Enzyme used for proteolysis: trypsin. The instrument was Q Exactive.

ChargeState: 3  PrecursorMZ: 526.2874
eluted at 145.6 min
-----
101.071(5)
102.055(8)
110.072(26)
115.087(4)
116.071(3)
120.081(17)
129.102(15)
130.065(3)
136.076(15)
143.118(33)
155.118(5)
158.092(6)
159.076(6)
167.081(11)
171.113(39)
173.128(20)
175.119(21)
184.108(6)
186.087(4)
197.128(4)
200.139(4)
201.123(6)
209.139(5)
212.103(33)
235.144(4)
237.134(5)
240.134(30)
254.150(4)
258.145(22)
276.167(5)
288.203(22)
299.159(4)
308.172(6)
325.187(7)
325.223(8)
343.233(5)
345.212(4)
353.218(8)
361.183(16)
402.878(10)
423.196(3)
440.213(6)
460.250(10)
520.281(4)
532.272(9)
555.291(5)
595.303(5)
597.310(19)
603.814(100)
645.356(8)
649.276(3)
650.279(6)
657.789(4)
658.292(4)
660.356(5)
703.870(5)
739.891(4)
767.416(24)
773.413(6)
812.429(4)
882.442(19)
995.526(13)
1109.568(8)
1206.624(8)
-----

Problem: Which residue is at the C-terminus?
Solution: Arginine, symbol R.

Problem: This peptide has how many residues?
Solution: Peptide length = 15 residues.

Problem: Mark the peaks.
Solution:
175.119 y1 +R
361.183 y3 +GE
460.250 y4 +V
597.310 y5 +H
299.159 y5++
767.416 y7 +GI
882.442 y8 +D
995.526 y9 +L
1109.568 y10 +N
555.291 y10++
1206.624 y11 +P
603.814 y11++
660.356 y12++ +I
703.870 y13++ +S
171.113 b2 +VA
258.145 b3 +S
158.092 y1-NH3
595.303 y11-NH3++
240.134 b3-H2O
353.218 b4-H2O
143.118 a2
520.281 precursor-H2O+++
159.076 internal AS
173.128 internal SI-CO
184.108 internal PN-CO
201.123 internal SI
209.139 internal HV-CO
212.103 internal PN
237.134 internal HV
308.172 internal GIH
325.187 internal IPN
423.196 internal DGIH
440.213 internal PNLD
102.055 immonium E
110.072 immonium H

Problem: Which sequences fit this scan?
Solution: VASIPNLDGIHVGER - near certain, 99%

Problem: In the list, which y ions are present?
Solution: y1, y3, y4, y5, y7, y8, y9, y10, y11, y12 and y13.

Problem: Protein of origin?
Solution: BMA-TAG-18 (Bma-tag-18, A0A0J9XTB8), residues 32 to 46 (not unique: other genes encoding it, 1).

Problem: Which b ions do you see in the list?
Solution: b2 and b3.

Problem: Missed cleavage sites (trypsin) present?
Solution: No missed cleavages.